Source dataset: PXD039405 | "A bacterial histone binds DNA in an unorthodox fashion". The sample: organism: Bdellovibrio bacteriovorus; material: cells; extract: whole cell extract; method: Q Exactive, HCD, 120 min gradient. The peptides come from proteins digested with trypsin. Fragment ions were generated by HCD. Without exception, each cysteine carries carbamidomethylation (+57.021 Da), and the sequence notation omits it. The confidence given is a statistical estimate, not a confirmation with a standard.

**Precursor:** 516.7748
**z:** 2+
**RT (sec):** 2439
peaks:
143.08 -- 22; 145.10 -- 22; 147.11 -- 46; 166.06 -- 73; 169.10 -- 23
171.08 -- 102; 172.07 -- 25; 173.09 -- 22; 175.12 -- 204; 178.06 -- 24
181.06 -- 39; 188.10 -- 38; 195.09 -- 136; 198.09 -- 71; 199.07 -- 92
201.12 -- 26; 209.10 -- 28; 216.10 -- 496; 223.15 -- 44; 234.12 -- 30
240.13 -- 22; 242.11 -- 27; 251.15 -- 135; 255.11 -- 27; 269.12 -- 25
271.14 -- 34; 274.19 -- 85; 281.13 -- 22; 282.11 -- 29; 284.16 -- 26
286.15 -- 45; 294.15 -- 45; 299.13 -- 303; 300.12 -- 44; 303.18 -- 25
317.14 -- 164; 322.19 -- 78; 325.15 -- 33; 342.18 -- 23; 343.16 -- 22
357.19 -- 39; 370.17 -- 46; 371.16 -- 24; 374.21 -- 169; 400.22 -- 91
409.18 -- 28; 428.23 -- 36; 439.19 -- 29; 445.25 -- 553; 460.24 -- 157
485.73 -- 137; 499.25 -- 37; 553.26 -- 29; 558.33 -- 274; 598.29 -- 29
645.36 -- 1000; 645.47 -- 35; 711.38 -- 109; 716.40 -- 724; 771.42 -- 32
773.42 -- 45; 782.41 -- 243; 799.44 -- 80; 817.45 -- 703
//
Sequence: TNTASIAAQR
Match confidence: 99%
Matched intensity: 72% | Backbone bonds with an ion: 8 of 9 | Observed mass: 1031.535 Da | Specificity: one end was not made by the enzyme | Stretches of unproven order: T1-N2
What each peak is:
int. AA 143.08
int. TA-CO 145.10
int. TA 173.09
y1 175.12
a2 188.10
b2-H2O 198.09
b2-NH3 199.07
int. SI 201.12
b2 216.10
int. AAQ 271.14
y2-NH3 286.15
b3-H2O 299.13
b3-NH3 300.12
y2 303.18
b3 317.14
y3-NH3 357.19
b4-H2O 370.17
b4-NH3 371.16
y3 374.21
y8-H2O 2+ 400.22
y4 445.25
y5 558.33
y6 645.36
y7 716.40
y8-H2O 799.44
y8 817.45